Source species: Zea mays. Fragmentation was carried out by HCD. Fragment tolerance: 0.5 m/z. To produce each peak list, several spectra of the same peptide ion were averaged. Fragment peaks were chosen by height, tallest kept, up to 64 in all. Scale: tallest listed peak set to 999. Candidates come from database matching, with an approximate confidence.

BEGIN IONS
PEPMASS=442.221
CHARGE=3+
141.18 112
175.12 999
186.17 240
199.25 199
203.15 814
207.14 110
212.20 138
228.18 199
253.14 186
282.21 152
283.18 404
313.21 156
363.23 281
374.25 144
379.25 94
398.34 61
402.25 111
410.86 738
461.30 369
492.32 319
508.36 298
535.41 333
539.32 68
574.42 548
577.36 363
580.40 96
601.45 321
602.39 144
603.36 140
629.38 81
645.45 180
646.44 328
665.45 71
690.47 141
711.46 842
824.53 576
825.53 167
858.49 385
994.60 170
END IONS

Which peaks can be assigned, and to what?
{"175.12": "a2+", "203.15": "b2+", "313.21": "b3-H2O+", "363.23": "y3+", "539.32": "b10++", "580.40": "y5-NH3+", "711.46": "y6+", "824.53": "y7+", "825.53": "y7+ isotope", "994.60": "y9+"}

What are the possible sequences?
SDQGLINHPDTK
Probability correct: 99%

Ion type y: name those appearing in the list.
y3, y6, y7 and y9.

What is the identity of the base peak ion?
Ion a2+ is the peak at m/z 175.12: the first 2 residues (SD), charge 1+, minus CO.

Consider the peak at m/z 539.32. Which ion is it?
m/z 539.32 is assigned as b10++, that is, the first 10 residues (SDQGLINHPD), charge 2+.

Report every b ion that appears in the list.
b2 and b10.